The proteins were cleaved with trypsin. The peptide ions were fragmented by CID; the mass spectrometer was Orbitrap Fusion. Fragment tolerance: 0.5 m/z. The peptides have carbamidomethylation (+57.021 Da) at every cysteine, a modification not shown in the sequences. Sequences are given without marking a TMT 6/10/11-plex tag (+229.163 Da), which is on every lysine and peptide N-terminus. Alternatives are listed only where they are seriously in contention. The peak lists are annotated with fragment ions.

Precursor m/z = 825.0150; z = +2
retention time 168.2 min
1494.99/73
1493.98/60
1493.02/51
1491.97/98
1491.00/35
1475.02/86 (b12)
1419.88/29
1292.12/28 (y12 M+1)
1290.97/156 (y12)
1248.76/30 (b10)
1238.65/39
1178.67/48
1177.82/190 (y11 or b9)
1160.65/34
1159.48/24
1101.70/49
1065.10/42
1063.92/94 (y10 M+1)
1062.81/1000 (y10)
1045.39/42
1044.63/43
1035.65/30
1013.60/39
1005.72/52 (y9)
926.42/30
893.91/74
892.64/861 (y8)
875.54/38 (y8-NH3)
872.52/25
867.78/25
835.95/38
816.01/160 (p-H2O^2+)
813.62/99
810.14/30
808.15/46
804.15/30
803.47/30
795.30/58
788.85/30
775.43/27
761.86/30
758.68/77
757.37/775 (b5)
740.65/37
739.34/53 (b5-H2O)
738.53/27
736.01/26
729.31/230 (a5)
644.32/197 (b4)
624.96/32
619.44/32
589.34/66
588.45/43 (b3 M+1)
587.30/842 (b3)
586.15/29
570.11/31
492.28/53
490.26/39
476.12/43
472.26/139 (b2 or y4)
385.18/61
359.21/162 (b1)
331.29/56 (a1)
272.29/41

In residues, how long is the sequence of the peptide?
A total of 13 residues.

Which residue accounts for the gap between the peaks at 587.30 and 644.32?
A difference of 57.02 is observed; it matches glycine (G), residue mass 57.02.

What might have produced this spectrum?
ELDGLPPLIALLR
Estimated confidence: 0.99

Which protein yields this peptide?
Vacuolar protein 8 (PAPYR_4553, A0ABQ8UMI9), residues 496 to 508.

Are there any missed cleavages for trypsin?
Missed cleavages: none.

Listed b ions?
b1, b3, b4, b5, b10 and b12.

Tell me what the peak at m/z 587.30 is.
Peak at m/z 587.30, assigned b3: the first 3 residues (ELD), charge 1+.